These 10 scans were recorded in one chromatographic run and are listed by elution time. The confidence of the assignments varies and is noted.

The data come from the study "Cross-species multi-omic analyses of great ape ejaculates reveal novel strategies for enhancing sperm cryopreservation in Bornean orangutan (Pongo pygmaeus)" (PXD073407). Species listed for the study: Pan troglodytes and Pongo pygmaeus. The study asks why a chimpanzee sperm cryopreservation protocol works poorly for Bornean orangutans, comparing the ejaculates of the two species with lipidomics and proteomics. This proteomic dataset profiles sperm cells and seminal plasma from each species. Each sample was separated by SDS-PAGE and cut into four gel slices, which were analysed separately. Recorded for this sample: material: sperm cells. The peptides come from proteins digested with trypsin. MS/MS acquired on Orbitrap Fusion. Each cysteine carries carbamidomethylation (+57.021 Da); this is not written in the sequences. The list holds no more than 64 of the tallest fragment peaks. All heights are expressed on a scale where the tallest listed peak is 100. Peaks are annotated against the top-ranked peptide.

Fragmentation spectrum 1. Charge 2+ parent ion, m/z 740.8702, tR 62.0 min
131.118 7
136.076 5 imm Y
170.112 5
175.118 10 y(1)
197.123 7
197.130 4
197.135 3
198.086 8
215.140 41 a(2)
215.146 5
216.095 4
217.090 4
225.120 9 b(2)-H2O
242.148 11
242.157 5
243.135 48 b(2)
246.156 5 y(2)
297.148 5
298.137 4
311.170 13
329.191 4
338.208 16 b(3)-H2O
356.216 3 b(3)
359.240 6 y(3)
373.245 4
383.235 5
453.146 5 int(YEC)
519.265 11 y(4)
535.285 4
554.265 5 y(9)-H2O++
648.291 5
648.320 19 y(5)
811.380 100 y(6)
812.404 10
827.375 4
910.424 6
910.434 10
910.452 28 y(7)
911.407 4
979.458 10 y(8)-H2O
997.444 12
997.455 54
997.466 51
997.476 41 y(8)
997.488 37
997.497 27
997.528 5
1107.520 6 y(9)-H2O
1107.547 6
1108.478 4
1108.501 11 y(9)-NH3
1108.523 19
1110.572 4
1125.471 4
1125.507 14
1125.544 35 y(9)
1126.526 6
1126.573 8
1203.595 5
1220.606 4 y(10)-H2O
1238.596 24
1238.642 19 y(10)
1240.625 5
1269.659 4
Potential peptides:
  EILQSVYECIAR - 99%
Precursor error: -9.0 ppm
Bonds covered: 10 of 11

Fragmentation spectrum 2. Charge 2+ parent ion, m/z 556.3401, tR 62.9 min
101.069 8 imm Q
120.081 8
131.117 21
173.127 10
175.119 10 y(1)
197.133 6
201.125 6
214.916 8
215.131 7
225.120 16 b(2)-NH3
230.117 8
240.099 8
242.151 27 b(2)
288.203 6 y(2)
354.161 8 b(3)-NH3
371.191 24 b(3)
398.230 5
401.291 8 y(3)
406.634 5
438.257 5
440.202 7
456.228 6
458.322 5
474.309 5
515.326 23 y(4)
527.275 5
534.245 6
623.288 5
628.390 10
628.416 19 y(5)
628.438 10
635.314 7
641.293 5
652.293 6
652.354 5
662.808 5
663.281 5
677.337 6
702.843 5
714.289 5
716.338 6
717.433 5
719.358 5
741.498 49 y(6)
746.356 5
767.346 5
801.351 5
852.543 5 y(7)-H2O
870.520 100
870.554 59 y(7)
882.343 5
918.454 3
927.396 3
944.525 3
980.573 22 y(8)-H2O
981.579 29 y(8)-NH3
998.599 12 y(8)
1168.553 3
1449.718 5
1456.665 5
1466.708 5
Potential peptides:
  LQEILNLLR - 99%
Precursor error: -9.4 ppm
Bonds covered: 8 of 8

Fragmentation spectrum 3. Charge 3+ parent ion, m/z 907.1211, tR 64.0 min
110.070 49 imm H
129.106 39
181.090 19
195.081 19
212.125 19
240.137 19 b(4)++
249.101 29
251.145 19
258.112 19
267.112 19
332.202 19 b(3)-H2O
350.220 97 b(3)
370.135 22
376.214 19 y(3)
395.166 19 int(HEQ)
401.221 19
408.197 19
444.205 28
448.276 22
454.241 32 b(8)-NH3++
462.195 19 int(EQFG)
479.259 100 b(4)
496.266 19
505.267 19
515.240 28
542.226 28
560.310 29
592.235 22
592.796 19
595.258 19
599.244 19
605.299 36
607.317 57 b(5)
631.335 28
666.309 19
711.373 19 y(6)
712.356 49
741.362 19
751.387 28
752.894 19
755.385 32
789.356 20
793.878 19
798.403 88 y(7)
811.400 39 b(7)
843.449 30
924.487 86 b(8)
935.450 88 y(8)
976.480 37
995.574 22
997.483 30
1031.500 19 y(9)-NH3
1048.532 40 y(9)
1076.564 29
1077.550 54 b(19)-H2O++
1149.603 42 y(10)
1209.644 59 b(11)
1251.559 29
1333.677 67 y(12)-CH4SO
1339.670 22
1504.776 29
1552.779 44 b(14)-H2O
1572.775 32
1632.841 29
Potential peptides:
  VIHEQFGIVEGLM[Oxidation]TTIHSYTATQK - 99%
Precursor error: -10.0 ppm
Bonds covered: 12 of 23

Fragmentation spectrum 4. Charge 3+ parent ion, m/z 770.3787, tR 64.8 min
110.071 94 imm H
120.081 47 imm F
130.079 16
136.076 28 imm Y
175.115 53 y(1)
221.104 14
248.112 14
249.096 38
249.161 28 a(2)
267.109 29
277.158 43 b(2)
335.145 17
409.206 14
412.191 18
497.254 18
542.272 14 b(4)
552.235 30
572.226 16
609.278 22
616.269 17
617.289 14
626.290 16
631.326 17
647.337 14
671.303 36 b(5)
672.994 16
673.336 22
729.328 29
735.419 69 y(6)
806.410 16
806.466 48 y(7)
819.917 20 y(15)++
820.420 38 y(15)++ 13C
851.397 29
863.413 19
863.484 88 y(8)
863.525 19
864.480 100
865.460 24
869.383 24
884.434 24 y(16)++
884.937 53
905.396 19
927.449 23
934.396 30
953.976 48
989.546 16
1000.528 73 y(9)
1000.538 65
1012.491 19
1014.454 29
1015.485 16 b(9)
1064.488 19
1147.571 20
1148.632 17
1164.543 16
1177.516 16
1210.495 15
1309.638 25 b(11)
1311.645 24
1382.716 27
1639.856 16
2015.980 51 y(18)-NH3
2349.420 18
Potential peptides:
  IYQHEGISSFFHGAFSNVLR - 90%
Precursor error: -10.7 ppm
Bonds covered: 9 of 19

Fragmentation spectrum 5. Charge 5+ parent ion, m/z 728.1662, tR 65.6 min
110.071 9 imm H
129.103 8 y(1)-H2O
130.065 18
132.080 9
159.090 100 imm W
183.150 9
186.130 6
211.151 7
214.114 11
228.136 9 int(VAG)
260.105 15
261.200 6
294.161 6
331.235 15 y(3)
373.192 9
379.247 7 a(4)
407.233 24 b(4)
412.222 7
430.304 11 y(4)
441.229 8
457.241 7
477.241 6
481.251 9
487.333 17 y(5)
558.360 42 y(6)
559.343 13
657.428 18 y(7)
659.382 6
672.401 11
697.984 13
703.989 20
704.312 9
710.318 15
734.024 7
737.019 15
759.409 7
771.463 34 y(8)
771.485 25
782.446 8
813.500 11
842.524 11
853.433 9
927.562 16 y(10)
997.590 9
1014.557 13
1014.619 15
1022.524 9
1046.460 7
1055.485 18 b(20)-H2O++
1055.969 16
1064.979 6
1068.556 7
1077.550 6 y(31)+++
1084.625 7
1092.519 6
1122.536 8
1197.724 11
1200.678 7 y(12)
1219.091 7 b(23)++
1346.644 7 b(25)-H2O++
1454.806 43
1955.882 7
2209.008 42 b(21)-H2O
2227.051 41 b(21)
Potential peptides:
  LGVHPTSCHGWIIGEHGDSSVPLWSGVNVAGVALK - 90%
Precursor error: -9.9 ppm
Bonds covered: 10 of 34

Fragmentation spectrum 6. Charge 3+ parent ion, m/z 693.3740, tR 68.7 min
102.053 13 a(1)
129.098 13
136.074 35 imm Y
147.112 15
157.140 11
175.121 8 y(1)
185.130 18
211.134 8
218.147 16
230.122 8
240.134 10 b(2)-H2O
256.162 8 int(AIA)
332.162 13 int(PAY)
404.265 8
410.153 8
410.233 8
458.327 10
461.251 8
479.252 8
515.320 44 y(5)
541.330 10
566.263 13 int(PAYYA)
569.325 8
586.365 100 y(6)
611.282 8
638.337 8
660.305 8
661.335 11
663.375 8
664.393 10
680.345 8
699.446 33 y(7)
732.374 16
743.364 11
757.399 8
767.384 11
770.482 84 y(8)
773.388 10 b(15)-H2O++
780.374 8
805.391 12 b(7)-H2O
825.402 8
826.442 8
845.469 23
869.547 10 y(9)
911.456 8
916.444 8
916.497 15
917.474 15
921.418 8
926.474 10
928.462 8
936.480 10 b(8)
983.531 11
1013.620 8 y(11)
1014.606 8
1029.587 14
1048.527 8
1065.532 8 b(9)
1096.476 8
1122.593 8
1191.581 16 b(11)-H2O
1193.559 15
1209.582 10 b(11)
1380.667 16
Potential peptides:
  EKPAYYALEGSVAIAGAVIR - 90%
Precursor error: -9.9 ppm
Bonds covered: 8 of 19

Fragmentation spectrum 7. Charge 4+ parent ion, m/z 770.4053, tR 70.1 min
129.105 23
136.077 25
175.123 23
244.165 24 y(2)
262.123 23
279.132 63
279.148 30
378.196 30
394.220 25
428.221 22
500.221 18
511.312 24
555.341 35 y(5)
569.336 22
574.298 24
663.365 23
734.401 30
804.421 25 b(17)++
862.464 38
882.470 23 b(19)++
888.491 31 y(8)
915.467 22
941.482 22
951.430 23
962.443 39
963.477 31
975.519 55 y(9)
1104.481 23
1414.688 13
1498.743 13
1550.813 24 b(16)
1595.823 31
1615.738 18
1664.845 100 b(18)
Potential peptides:
  APHLVGPHLGLETGNGGGVINLSAFDPTLPK - 90%
Precursor error: -12.2 ppm
Bonds covered: 8 of 30

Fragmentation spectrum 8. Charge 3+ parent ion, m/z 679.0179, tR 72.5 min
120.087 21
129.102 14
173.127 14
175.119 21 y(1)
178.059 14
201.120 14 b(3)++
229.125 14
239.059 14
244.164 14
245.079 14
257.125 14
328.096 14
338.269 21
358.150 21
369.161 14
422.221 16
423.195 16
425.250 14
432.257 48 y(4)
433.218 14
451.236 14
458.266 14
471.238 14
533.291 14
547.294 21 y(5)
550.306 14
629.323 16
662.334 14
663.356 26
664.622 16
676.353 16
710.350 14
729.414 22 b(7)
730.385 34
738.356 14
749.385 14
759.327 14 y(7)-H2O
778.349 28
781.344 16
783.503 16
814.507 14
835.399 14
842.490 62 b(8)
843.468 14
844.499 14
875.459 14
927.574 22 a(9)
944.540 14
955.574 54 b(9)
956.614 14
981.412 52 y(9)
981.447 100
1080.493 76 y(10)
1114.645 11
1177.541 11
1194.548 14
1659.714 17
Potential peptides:
  RPFGISALIVGFDDDGISR - 90%
Precursor error: -10.6 ppm
Bonds covered: 8 of 18

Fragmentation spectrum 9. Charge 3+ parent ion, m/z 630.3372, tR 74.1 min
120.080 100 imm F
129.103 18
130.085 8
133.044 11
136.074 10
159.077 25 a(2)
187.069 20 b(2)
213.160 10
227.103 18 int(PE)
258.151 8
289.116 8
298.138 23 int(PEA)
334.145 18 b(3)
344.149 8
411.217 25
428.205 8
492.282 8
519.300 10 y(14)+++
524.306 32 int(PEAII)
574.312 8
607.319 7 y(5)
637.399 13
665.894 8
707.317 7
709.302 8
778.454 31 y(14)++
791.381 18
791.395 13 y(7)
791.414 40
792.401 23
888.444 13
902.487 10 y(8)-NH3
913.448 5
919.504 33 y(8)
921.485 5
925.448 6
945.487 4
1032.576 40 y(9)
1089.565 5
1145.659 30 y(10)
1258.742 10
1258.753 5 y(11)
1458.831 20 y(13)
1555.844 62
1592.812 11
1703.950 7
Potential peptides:
  DAFPEAIIIKPSDIFGR - 99%
Precursor error: -10.4 ppm
Bonds covered: 9 of 16

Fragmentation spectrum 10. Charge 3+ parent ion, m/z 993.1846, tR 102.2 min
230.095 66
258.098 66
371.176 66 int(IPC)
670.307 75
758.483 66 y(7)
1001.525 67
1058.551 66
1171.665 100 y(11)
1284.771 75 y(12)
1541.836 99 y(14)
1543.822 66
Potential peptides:
  GLYGIDEEVFLSIPCILGENGITNLIK - 60%